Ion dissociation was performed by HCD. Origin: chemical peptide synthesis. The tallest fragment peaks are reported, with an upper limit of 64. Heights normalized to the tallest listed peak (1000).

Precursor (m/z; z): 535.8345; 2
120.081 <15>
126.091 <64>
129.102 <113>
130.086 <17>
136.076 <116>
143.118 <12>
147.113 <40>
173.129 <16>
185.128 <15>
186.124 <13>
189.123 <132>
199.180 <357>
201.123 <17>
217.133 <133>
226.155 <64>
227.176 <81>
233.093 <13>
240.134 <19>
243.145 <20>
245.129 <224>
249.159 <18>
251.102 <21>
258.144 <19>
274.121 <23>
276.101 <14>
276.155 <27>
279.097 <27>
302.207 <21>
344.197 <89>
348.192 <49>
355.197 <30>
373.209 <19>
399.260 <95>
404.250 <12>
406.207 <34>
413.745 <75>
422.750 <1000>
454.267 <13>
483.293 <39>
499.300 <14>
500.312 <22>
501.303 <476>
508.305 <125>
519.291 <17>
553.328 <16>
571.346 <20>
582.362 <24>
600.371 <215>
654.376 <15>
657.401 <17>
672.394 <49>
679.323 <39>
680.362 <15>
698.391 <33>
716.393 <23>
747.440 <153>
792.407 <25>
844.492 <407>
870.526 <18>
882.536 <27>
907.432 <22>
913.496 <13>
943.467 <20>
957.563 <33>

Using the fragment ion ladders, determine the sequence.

Taking the precursor at m/z 535.8345 with its charge of 2+, we get a neutral mass of 1069.654 Da.

The y series is read from the C-terminus and starts from water plus a proton (19.018):
y1 147.113: +128.095 = K
y2 276.155: +129.042 = E
y3 404.250: +128.095 = K
y4 501.303: +97.053 = P
y5 600.371: +99.068 = V
y6 747.440: +147.069 = F
y7 844.492: +97.052 = P
Gap between the last y ion and the whole peptide (MH+): 226.17 = a mass that would fit L/I + L/I

These steps get as far as {226.17}PFVPKEK, leaving the gaps open.

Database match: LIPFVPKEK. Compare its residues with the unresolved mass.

226.17: LI, 226.168 by calculation
Its calculated mass is 1069.654 Da, and the precursor gives 1069.654.

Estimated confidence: 0.99
Ions assigned:
| m/z | ion |
|---|---|
| 120.08 | imm. F |
| 129.10 | y(1)-H2O |
| 130.09 | y(1)-NH3 |
| 147.11 | y(1) |
| 199.18 | a(2) |
| 217.13 | int. PF-CO |
| 226.16 | int. PK |
| 227.18 | b(2) |
| 245.13 | int. PF |
| 258.14 | y(2)-H2O |
| 276.16 | y(2) |
| 344.20 | int. PFV |
| 355.20 | int. PKE |
| 404.25 | y(3) |
| 413.75 | y(7)-H2O++ |
| 422.75 | y(7)++ |
| 454.27 | b(8)-NH3++ |
| 483.29 | y(4)-H2O |
| 501.30 | y(4) |
| 582.36 | y(5)-H2O |
| 600.37 | y(5) |
| 698.39 | int. PFVPKE |
| 747.44 | y(6) |
| 844.49 | y(7) |